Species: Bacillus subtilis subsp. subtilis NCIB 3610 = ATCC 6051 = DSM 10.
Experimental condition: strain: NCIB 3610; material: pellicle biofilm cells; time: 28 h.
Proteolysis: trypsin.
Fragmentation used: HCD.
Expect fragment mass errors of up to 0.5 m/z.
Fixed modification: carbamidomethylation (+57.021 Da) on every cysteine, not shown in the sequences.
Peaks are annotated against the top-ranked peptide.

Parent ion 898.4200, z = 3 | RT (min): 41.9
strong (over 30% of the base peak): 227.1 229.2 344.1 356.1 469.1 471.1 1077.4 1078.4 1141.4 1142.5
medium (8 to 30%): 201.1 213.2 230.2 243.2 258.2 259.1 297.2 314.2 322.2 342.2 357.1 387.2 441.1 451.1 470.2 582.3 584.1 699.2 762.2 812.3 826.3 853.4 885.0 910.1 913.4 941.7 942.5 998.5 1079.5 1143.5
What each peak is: {"y2": 322.2, "y3": 451.1, "y6": 826.3, "y7": 913.4, "y9": 1141.4, "y15++": 885.0, "y16++": 941.7, "y17++": 998.5, "b2": 229.2, "b3": 344.1, "b4": 441.1, "b6": 699.2, "b7": 812.3, "a2": 201.1, "y9 M+1": 1142.5}
Candidate: LDDPEEIIVNTQGKPMSPYDEM[Oxidation]R
Match confidence: 99%
Mass error: +0.8 ppm; Explained intensity: 35%; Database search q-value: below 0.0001; Source protein: 2,3-dihydroxybenzoate-AMP ligase (dhbE, P40871); Taxon: Bacillus subtilis; Precursor neutral mass: 2692.238 Da; Order taken from the database: L1-D2, V9-K14, P15-M16, P18-D20, M22-R23